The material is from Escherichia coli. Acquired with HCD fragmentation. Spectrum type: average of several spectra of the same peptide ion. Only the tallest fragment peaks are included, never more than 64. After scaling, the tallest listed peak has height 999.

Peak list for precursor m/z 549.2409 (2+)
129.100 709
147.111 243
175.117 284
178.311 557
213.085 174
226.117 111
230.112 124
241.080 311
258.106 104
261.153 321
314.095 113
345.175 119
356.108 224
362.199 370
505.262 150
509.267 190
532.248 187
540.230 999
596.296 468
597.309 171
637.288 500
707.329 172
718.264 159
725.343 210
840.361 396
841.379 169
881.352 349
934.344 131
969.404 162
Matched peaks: y1-H2O+ (129.100), y1+ (147.111), a2+ (230.112), b2-NH3+ (241.080), b2+ (258.106), y2+ (261.153), y3-NH3+ (345.175), b3-NH3+ (356.108), y3+ (362.199), y4+ (509.267), precursor-H2O++ (540.230), y5+ (596.296), y5+ isotope (597.309), y6-H2O+ (707.329), b6-H2O+ (718.264), y6+ (725.343), y7+ (840.361), y7+ isotope (841.379), y8+ (969.404)
Candidates, best first:
1. QEDESFTNK 99%
Mods: none
Formula: C45H68N12O20
Calculated mass: 1096.4673 Da
Bond coverage: 8 of 8
Protein's organism: Escherichia coli
Order not shown by the fragments: none